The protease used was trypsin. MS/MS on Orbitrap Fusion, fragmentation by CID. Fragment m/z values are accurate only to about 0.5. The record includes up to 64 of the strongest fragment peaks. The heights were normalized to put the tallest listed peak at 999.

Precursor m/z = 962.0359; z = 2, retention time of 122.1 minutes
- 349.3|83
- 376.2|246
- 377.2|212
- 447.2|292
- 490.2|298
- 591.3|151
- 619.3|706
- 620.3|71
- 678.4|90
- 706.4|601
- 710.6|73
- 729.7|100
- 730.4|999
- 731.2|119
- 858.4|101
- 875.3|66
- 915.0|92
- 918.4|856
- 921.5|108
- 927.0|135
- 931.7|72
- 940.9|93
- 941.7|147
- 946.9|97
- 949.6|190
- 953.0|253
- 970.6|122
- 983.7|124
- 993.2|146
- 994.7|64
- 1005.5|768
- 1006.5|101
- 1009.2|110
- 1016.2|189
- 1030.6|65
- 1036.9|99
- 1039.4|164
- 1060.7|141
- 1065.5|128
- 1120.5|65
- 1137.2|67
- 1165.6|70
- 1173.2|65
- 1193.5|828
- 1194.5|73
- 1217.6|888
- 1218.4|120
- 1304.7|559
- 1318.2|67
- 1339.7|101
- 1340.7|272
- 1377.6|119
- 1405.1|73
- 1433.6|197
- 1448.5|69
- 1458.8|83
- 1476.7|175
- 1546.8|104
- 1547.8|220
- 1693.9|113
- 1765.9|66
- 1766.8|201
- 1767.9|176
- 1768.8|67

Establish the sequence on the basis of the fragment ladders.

The precursor, m/z 962.0359 with charge state 2+, has neutral mass 1922.057 Da.

We read the y series from the C-terminus, starting from water plus a proton (19.018):
y1 376.2: +357.2 = K(+229.16)
y2 447.2: +71.0 = A
y(n) 730.4: +283.2 = tentatively P + W, order unknown
y(n) 858.4: +128.0 = Q
y(n) 1005.5: +147.1 = F
y(n) 1120.5: +115.0 = D
y(n) 1217.6: +97.1 = P
y(n) 1304.7: +87.1 = S
y(n) 1433.6: +128.9 = E
y(n) 1546.8: +113.2 = L/I
How far from the last y ion to MH+? 376.3 = F with the terminal +229.16

b-ion series, N-terminus onward, starting at 1.007 (a proton):
b2 490.2: +489.2 = tentatively E + M, or F + L/I, or L/I + M(+15.99), or P + Y, after taking off the terminal +229.16, order unknown
b3 619.3: +129.1 = E
b4 706.4: +87.1 = S
b6 918.4: +212.0 = tentatively D + P, or L/I + V, order unknown
b7 1065.5: +147.1 = F
b8 1193.5: +128.0 = Q
b10 1377.6: +184.1 = tentatively A + L/I, or P + S, order unknown
b11 1476.7: +99.1 = V
b12 1547.8: +71.1 = A
From: last b ion; to: whole peptide (MH+ - H2O); difference: 357.3 = K(+229.16)

Partial sequence: (tmt)-FLESPDFQ<184.1>VAK(tmt). Read L as L or I.

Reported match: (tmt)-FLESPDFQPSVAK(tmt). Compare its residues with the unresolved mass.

The gap of 184.1 is PS, calculated 184.085.
Whole peptide: calculated 1922.056 Da, measured 1922.057.

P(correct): 99%
Marked peaks:
376.2	y1
447.2	y2
730.4	y5
858.4	y6
1005.5	y7
1120.5	y8
1217.6	y9
1304.7	y10
1433.6	y11
1546.8	y12
490.2	b2
619.3	b3
706.4	b4
918.4	b6
1065.5	b7
1193.5	b8
1377.6	b10
1476.7	b11
1547.8	b12
349.3	a1
591.3	a3
1165.6	a8
953.0	p-H2O++
620.3	b3 iso1
731.2	y5 iso1
1006.5	y7 iso1
1194.5	b8 iso1